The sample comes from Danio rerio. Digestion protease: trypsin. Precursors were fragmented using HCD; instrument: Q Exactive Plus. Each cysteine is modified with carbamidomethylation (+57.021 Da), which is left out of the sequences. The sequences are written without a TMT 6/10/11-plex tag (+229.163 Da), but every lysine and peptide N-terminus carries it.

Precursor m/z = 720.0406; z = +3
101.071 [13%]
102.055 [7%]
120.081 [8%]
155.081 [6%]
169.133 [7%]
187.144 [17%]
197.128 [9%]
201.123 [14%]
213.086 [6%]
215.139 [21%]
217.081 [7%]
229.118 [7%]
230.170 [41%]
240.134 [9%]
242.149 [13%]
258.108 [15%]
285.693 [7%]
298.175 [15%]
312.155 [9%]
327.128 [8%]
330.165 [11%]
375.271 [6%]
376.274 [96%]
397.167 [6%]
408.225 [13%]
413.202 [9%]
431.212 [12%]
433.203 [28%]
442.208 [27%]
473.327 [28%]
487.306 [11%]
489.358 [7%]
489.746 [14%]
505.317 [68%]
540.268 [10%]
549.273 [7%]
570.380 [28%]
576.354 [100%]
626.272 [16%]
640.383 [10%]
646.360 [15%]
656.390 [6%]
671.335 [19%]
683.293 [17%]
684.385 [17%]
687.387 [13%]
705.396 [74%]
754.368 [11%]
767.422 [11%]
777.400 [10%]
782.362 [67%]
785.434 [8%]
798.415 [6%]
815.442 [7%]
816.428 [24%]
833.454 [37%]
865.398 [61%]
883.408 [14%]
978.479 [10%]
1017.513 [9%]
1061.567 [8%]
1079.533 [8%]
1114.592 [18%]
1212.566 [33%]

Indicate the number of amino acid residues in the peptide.
The peptide has 15 residues.

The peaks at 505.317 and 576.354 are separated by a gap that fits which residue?
Difference 71.037, in line with alanine (A) (residue mass 71.037).

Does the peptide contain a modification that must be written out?
The answer is yes: phosphorylation on S1.

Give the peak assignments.
101.071,Imm-Q
102.055,Imm-E
187.144,internal-TL-CO
197.128,internal-TL-H2O
201.123,internal-VT
215.139,internal-TL
217.081,internal-TD
229.118,internal-DL
230.170,whole tag
242.149,internal-LQ
258.108,internal-QE
312.155,internal-LTD-H2O
330.165,internal-LTD
376.274,y1
397.167,b1
408.225,y5-H2O++
431.212,internal-TLTD
487.306,y2-H2O
505.317,y2
576.354,y3
626.272,b3
683.293,b4
684.385,b5-H3PO4
687.387,y4-H2O
705.396,y4
754.368,a5
782.362,b5
785.434,b6-H3PO4
815.442,y5-H2O
816.428,y5-NH3
833.454,y5
865.398,b6-H2O
883.408,b6
978.479,b7-H2O
1061.567,y7
1079.533,b8-H2O
1114.592,b9-H3PO4
1212.566,b9

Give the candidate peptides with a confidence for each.
S(ph)TQGVTLTDLQEAEK (prob. 85%); or ST(ph)QGVTLTDLQEAEK (prob. 15%)

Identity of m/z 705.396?
m/z 705.396: y4, the last 4 residues (EAEK), charge 1+.

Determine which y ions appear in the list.
y1, y2, y3, y4, y5 and y7.